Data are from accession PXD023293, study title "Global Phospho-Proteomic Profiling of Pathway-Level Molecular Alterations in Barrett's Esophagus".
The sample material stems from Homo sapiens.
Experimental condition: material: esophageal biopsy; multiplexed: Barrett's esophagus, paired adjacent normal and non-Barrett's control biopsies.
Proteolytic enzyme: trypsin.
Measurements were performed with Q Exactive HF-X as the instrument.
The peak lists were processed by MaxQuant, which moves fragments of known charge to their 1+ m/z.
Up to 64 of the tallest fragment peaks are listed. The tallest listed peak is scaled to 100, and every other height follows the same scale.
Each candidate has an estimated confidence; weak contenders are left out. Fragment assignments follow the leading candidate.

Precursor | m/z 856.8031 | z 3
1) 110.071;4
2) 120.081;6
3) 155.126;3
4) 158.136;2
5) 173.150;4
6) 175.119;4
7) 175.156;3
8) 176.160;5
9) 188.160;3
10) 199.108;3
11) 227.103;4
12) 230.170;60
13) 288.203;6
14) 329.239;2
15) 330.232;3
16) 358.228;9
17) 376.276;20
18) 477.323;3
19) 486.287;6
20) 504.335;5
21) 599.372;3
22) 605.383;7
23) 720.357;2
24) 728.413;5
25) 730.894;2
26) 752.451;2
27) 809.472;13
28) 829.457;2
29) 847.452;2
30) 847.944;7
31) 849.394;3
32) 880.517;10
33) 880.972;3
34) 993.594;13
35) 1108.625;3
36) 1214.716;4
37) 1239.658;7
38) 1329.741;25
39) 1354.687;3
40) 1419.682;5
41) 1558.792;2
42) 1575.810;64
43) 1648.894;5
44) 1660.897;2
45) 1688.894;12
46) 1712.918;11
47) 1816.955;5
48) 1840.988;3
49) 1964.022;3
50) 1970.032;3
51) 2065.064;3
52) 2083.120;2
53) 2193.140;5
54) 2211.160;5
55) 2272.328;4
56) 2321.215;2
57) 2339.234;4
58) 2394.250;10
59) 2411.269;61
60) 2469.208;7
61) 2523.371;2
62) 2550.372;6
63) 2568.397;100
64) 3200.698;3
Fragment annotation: 2568.397 p | 1575.810 b9 | 230.170 whole tag | 1329.741 b7 | 376.276 y1 | 809.472 y5 | 993.594 y7 | 1688.894 b10 | 880.517 y6 | 358.228 b1 | 1239.658 y9 | 605.383 y3 | 120.081 imm F | 486.287 b2 | 728.413 b4 | 1816.955 b12 | 504.335 y2 | 2193.140 b15 | 2211.160 y15 | 1214.716 b6 | 330.232 a1 | 1970.032 y13 | 599.372 b3 | 2065.064 b14 | 1964.022 b13 | 1840.988 y12 | 1108.625 y8 | 1354.687 y10 | 730.894 b8 2+ | 2083.120 y14 | 1558.792 b9-NH3 | 1660.897 a10 | 752.451 y4
Call: (tmt)-QQLEEK(tmt)DMDIAGFTQK(tmt) (confidence 0.99)
Explained intensity: 69%
Cleavages seen: 14 of 15
Protein's organism: Homo sapiens
Order taken from the database: E5-K6